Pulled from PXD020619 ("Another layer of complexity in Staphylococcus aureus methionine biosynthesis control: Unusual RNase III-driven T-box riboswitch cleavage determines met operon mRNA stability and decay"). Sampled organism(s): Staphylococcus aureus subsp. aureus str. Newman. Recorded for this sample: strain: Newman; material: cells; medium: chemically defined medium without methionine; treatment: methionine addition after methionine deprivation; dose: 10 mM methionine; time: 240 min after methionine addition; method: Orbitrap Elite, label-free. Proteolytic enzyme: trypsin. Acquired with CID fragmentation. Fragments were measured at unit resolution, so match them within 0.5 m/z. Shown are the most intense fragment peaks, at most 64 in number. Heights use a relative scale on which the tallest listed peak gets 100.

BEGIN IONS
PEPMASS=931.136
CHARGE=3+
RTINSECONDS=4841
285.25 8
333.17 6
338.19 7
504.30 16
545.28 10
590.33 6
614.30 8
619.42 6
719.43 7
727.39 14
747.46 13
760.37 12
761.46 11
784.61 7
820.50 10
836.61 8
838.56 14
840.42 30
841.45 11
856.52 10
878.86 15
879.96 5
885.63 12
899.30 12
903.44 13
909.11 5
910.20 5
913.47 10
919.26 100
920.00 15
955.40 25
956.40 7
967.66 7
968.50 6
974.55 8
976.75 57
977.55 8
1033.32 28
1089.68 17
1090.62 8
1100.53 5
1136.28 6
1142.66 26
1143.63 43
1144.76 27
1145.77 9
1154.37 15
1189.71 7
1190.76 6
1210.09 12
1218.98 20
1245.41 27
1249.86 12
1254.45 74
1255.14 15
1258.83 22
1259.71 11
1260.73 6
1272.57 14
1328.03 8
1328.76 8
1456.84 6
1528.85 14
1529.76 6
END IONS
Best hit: HFAEELLN(deam)GYKEVATNAGVKDVETR
Posterior probability: 0.98
Mods: deamidation on N8
Calculated monoisotopic mass: 2790.3824 Da
Explained intensity: 60%
Bonds covered: 16 of 24
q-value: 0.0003
Protein match: Putative universal stress protein SAV1710 (SAV1710, Q99TF3)
Location: 62-86
Organism: Staphylococcus aureus
Measured neutral mass: 2790.386 Da
Peak labels:
504.30	y4
619.42	y5
747.46	y6
903.44	y8
974.55	y9
545.28	y10++
1189.71	y11
919.26	y17++
976.75	y18++
1033.32	y19++
1089.68	y20++
1154.37	y21++
1218.98	y22++
1254.45	y23++
836.61	y23+++
1328.03	y24++
285.25	b2
614.30	b5
727.39	b6
840.42	b7
955.40	b8
1258.83	b23++
910.20	y17-H2O++
967.66	y18-H2O++
338.19	b3-H2O
1249.86	b23-H2O++
885.63	y24+++ or y8-H2O
1210.09	y22-NH3++ or y22-H2O++
841.45	b7 13C
956.40	b8 13C
1190.76	y11 13C